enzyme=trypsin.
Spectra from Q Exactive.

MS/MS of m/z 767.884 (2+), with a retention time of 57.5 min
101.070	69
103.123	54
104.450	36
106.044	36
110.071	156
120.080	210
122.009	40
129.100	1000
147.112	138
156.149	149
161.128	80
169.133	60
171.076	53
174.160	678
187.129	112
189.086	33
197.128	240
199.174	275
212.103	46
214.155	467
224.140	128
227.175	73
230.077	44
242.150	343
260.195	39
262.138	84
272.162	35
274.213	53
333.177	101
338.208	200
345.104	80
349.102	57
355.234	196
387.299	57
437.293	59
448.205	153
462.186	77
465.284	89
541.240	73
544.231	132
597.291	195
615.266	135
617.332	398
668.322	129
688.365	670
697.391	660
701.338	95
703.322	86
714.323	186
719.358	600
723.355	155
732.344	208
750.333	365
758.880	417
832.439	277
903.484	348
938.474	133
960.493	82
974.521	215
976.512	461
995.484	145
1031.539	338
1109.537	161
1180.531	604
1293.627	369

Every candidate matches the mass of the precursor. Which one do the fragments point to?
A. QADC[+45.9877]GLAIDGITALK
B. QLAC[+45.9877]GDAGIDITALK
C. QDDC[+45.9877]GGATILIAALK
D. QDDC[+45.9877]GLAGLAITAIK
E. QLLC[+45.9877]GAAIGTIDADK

E

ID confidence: 99%
Peak annotations: 147.11 is y1, 262.14 is y2, 333.18 is y3, 448.21 is y4, 719.36 is y7, 832.44 is y8, 903.48 is y9, 974.52 is y10, 1031.54 is y11, 1180.53 is y12, 1293.63 is y13, 242.15 is b2, 355.23 is b3, 703.32 is b7, 701.34 is y7-H2O, 224.14 is b2-H2O, 338.21 is b3-NH3, 544.23 is b5-NH3, 615.27 is b6-NH3, 101.07 is a1, 214.16 is a2, 758.88 is precursor-H2O^2, 227.18 is internal LL, 272.16 is internal IGT, 349.10 is internal C[+45.9877]GAA